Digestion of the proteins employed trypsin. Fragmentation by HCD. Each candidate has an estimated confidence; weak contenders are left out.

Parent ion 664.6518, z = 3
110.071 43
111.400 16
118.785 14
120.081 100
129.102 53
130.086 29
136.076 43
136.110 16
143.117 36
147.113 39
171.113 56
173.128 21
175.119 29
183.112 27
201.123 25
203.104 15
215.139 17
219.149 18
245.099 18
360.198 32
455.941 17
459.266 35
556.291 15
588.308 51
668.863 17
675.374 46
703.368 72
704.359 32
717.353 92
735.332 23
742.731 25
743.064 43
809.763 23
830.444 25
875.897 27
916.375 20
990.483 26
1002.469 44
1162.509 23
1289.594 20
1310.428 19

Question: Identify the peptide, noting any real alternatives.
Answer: GRVGWFPSDC[+57.0215]LEEVANR - 0.99

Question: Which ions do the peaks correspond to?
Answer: 175.119: y1+ +R; 360.198: y3+ +AN; 459.266: y4+ +V; 588.308: y5+ +E; 717.353: y6+ +E; 830.444: y7+ +L; 990.483: y8+ +C[+57.0215]; 1289.594: y11+ +PSD; 556.291: b5+; 703.368: b6+ +F; 1002.469: b9+ +PSD; 1162.509: b10+ +C[+57.0215]; 675.374: a6+; 143.117: int VA-CO; 171.113: int VA; 120.081: immonium F

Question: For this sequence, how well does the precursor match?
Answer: A theoretical m/z of 664.6513 puts the error at +0.8 ppm.